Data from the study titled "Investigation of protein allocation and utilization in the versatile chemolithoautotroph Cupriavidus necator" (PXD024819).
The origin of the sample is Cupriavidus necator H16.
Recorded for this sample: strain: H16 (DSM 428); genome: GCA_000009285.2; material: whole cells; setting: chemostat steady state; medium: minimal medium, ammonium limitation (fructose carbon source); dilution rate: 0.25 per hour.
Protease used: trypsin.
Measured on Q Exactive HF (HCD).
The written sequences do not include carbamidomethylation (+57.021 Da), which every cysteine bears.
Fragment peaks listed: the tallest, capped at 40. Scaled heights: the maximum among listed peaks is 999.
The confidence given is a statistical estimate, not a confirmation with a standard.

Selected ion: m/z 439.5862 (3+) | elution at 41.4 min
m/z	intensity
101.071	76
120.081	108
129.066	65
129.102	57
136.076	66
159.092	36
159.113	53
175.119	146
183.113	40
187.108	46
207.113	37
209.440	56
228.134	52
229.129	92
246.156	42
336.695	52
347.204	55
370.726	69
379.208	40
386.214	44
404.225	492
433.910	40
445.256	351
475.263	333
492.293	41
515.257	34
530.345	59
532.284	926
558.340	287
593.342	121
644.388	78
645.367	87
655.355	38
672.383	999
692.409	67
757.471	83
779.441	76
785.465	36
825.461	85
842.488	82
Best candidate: [Delta:H(2)C(2)]-RVYINIGAGTAR
Estimated confidence: 85%
Other candidates: none
Modified residues: an acetaldehyde adduct on the N-terminus; Calculated mass: 1315.7361 Da; Precursor mass error: +0.5 ppm; Protein match: ABC transporter substrate-binding protein (H16_A3660, Q0K5K4); Position in protein: 122-133; Order not shown by the fragments: R1-Y3
Peak identities:
ion	m/z
int GA-CO	101.071
int GA	129.066
imm Y	136.076
y1	175.119
int IN	228.134
y2-NH3	229.129
y2	246.156
b5^2+	336.695
y3	347.204
y4-H2O	386.214
y4	404.225
prec-NH3^3+	433.910
b3	445.256
y5	475.263
y6-NH3	515.257
a4	530.345
y6	532.284
b4	558.340
a5	644.388
y7	645.367
b5-NH3	655.355
b5	672.383
a6	757.471
b6	785.465
b7-NH3	825.461
b7	842.488